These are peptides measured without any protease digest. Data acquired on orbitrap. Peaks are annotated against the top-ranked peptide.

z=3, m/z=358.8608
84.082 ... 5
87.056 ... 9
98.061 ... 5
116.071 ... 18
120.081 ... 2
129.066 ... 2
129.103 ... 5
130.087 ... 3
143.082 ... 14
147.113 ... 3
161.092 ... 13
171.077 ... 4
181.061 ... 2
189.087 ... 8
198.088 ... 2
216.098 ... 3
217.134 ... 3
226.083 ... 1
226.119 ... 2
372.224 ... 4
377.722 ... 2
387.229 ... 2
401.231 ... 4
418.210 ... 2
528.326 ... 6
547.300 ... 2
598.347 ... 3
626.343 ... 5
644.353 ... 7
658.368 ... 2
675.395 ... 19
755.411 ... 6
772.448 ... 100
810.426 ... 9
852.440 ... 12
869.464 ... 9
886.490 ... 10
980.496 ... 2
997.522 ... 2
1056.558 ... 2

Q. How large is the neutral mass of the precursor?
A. That works out to 1073.561 Da: (m/z − 1.00728) × 3.

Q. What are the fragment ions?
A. 147.113 y1 +K; 372.224 y3 +PQ; 528.326 y4 +R; 675.395 y5 +F; 772.448 y6 +P; 886.490 y7 +N; 189.087 b2 +ST; 129.103 y1-H2O; 130.087 y1-NH3; 658.368 y5-NH3; 869.464 y7-NH3; 171.077 b2-H2O; 161.092 a2; 198.088 internal-TN-H2O; 216.098 internal-TN; 226.119 internal-PQ; 401.231 internal-PFR; 626.343 internal-PFRPQ; 84.082 Imm-K-NH3; 87.056 Imm-N; 120.081 Imm-F

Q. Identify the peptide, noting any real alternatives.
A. STNPFRPQK (confidence 99%)

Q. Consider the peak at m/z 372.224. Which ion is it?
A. The peak at m/z 372.224 is y3: the last 3 residues (PQK), charge 1+.

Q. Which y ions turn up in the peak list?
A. y1, y3, y4, y5, y6 and y7.